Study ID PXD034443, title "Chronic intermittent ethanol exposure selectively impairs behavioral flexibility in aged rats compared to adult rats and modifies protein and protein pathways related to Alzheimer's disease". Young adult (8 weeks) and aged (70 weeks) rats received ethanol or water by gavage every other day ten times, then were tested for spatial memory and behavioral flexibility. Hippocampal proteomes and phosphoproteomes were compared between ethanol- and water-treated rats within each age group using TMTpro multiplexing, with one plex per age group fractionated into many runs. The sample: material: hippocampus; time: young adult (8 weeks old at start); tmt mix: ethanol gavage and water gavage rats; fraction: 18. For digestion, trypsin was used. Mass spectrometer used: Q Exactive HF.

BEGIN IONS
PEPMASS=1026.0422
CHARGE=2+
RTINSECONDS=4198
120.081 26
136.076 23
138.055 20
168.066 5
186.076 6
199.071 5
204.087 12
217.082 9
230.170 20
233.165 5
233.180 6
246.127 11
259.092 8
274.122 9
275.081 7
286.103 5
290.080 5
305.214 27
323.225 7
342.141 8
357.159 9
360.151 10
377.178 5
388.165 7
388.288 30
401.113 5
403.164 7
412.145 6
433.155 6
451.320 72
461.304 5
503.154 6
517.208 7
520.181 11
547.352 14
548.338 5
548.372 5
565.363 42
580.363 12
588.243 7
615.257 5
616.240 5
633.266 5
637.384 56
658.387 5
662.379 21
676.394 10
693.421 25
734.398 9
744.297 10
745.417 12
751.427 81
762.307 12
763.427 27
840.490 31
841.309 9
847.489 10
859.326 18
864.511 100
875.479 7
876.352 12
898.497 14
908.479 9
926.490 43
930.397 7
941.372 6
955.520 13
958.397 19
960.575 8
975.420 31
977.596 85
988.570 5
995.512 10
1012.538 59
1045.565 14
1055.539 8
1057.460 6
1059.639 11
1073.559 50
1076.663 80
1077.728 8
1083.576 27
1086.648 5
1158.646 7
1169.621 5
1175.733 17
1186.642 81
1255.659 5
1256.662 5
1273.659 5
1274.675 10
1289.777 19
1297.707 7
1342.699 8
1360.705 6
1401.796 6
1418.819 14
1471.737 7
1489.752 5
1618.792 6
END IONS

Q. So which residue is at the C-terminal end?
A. The residue is lysine (K).

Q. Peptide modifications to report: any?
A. Yes, the peptide carries carbamidomethylation on C5 and a TMTpro tag on K16.

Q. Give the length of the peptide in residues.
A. 16 amino acid residues.

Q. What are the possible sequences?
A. SGTNC(+57.02)LENVVILNGEK(+304.21) [0.99]

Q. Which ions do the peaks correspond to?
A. 246.127: int C(+57.02)L-CO | 274.122: int C(+57.02)L | 275.081: int NC(+57.02) | 305.214: intact tag | 342.141: b4-H2O | 360.151: b4 | 388.165: int NC(+57.02)L | 403.164: int C(+57.02)LE | 451.320: y1 | 503.154: b5-NH3 | 517.208: int NC(+57.02)LE | 520.181: b5 | 580.363: y2 | 615.257: b6-H2O | 616.240: b6-NH3 | 633.266: b6 | 637.384: y3 | 734.398: y4-NH3 | 744.297: b7-H2O | 751.427: y4 | 762.307: b7 | 847.489: y5-NH3 | 859.326: b8-NH3 | 864.511: y5 | 876.352: b8 | 958.397: b9-NH3 | 960.575: y6-NH3 | 975.420: b9 | 977.596: y6 | 1057.460: b10-NH3 | 1059.639: y7-NH3 | 1076.663: y7 | 1175.733: y8 | 1289.777: y9 | 1401.796: y10-NH3 | 1418.819: y10

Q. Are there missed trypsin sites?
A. Zero missed sites.

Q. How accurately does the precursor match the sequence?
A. Compared with the calculated m/z (1026.0417), the error amounts to +0.4 ppm.

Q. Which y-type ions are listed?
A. y1, y2, y3, y4, y5, y6, y7, y8, y9 and y10.

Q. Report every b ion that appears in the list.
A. b4, b5, b6, b7, b8 and b9.